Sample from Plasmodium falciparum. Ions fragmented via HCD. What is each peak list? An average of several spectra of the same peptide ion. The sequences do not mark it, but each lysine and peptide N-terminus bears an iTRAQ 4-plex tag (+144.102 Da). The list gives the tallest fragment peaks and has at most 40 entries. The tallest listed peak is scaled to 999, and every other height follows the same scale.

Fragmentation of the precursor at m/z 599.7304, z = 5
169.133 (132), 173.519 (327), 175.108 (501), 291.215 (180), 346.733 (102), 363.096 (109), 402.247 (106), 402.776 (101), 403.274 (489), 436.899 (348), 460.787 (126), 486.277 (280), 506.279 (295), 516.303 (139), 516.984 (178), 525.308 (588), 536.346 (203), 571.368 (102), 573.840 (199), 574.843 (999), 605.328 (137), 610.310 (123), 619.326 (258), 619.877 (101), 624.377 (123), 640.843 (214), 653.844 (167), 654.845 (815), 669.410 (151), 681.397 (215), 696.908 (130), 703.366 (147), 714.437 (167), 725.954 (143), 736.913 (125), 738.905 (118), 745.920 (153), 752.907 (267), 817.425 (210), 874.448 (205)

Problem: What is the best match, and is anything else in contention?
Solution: VHNDEKPEAPVENVVEDLKEK - 0.99

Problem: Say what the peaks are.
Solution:
- y1, 291.215
- y3++, 346.733
- y2-H2O, 402.247
- y4++, 403.274
- b9+++, 436.899
- y5++, 460.787
- b6++, 506.279
- y6-H2O++, 516.303
- y6++, 525.308
- y7++, 574.843
- b4, 610.310
- b8++, 619.326
- y8++, 624.377
- b9++, 654.845
- y9++, 681.397
- b10++, 703.366
- y10-H2O++, 736.913
- y10++, 745.920
- b11++, 752.907
- b12++, 817.425
- b13++, 874.448

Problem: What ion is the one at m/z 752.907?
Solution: m/z 752.907 = b11++; the first 11 residues (VHNDEKPEAPV), charge 2+.

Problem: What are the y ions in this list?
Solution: y1, y3, y4, y5, y6, y7, y8, y9 and y10.

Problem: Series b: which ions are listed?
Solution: b4, b6, b8, b9, b10, b11, b12 and b13.